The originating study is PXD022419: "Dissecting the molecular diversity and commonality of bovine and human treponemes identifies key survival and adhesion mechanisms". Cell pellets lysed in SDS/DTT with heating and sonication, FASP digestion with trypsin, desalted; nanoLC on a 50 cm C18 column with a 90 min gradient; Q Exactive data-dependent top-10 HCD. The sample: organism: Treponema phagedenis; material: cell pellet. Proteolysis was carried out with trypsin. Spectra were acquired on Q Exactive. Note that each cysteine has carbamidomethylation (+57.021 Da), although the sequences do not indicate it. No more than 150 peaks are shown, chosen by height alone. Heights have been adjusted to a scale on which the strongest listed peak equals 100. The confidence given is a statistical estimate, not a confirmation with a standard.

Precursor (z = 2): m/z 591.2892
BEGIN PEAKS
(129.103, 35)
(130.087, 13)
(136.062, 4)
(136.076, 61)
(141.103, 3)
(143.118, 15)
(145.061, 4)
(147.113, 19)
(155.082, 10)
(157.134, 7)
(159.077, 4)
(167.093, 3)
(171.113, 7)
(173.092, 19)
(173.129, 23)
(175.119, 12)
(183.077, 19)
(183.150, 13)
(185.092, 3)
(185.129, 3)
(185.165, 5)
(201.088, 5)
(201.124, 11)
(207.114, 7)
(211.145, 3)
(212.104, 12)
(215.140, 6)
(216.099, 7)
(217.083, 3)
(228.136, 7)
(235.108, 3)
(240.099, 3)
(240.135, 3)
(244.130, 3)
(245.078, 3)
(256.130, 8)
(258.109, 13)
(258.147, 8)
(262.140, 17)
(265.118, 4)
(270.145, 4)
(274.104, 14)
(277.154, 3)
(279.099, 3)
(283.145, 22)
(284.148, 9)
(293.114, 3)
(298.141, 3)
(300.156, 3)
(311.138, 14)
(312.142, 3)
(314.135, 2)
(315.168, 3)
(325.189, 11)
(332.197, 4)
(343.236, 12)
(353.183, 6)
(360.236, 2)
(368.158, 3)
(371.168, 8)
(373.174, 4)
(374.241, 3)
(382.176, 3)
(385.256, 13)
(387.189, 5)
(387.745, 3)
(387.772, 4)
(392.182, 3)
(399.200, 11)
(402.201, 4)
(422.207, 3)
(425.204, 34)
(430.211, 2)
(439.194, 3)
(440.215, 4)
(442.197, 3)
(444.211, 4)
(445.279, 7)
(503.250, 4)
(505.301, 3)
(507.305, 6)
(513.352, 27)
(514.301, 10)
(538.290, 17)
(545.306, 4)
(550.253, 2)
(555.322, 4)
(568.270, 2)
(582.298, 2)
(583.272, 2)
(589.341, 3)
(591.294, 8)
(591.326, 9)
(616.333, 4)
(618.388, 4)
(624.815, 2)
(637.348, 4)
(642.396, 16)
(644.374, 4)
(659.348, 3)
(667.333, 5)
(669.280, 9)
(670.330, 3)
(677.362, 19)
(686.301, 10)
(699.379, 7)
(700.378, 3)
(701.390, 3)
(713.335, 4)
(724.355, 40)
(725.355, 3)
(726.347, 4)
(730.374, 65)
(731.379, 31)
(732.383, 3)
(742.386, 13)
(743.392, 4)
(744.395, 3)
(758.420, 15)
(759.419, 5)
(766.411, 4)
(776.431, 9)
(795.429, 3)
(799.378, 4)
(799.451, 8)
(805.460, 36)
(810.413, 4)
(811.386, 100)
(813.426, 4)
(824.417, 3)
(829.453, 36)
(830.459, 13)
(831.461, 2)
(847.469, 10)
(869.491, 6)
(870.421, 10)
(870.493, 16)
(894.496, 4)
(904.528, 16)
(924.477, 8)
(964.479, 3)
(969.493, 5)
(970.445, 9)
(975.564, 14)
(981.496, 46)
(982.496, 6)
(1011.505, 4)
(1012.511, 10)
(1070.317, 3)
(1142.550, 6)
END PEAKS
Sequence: EAGLSGEIYDK, probability 99%
PTMs: none
Chemical formula: C51H80N12O20
Mass error: +2.3 ppm
Share of listed intensity explained: 36%
Bond coverage: 9 of 10
Observed mass: 1180.564 Da
Ions assigned: y(1) = 147.113; y(2) = 262.140; y(3) = 425.204; y(4) = 538.290; y(5) = 667.333; y(6) = 724.355; y(7) = 811.386; y(8) = 924.477; y(9) = 981.496; b(2) = 201.088; b(3) = 258.109; y(1)-H2O = 129.103; y(1)-NH3 = 130.087; y(2)-H2O = 244.130; b(2)-H2O = 183.077; b(3)-H2O = 240.099; b(4)-H2O = 353.183; b(5)-H2O = 440.215; a(2) = 173.092; p 2+ = 591.294; internal-GLS-H2O = 240.135; internal-GLS = 258.147; internal-SGE = 274.104; internal-GEI = 300.156; internal-GLSG = 315.168; internal-LSGE = 387.189; internal-IYD = 392.182; Y immonium = 136.076; y(6) isotope = 725.355; y(9) isotope = 982.496
Likely interfering peptide: DEKPESIAVYEPIRK (3+), giving b(2) = 245.078; b(3) = 373.174; y(4) = 513.352; y(5) = 642.396; b(6) = 686.301; y(6) = 805.460; b(8) = 870.421; y(7) = 904.528; b(9) = 969.493; y(8) = 975.564